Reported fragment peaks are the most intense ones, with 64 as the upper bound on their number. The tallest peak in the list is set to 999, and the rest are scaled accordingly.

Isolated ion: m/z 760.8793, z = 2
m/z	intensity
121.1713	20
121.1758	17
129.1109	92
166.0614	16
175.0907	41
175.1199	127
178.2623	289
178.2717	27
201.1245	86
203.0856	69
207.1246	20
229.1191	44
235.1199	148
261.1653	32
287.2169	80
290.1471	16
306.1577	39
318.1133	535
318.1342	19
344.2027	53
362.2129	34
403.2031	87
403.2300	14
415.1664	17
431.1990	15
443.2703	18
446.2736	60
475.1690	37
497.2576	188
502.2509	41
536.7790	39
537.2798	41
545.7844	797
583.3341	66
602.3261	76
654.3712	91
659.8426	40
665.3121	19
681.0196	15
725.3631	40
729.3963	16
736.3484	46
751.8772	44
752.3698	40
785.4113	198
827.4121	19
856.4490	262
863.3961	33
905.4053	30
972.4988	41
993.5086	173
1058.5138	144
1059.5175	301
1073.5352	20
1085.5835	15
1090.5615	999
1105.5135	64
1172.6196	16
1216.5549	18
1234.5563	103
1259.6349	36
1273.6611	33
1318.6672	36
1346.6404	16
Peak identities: 175.1199 y1 +R | 446.2736 y4 +GTI | 583.3341 y5 +H | 654.3712 y6 +A | 785.4113 y7 +M | 856.4490 y8 +A | 993.5086 y9 +H | 497.2576 y9^2+ | 1090.5615 y10 +P | 545.7844 y10^2+ | 602.3261 y11^2+ +I | 1318.6672 y12 +D | 659.8426 y12^2+ | 725.3631 y13^2+ +M | 203.0856 b2 +AM | 318.1133 b3 +D | 431.1990 b4 +I | 665.3121 b6 +PH | 736.3484 b7 +A | 1346.6404 b13 | 1073.5352 y10-17 | 536.7790 y10-18^2+ | 175.0907 a2 | 403.2031 a4 | 751.8772 p-18^2+ | 752.3698 p-17^2+ | 201.1245 int(DI-28) | 207.1246 int(PH-28) | 229.1191 int(DI) | 235.1199 int(PH) | 306.1577 int(PHA) | 537.2798 y10-18^2+ iso1
Candidates, best first:
  AMDIPHAMAHGTIR (prob. 99%)
Modifications: none
Chemical formula: C64H105N21O18S2
Precursor mass error: +3.5 ppm
Matched intensity: 73%
Cleavages seen: 11 of 13
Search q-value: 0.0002
Neutral mass: 1519.744 Da
Stretches of unproven order: G11-I13

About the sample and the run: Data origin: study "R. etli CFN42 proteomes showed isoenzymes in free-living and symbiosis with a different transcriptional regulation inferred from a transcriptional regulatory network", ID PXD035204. Source species: Rhizobium etli CFN 42. Sample details: strain: CFN42; material: bacteroids from root nodules; setting: symbiosis with Phaseolus vulgaris; time: 18 days post-inoculation. Digestion of the proteins employed trypsin. Instrument: LTQ, HCD.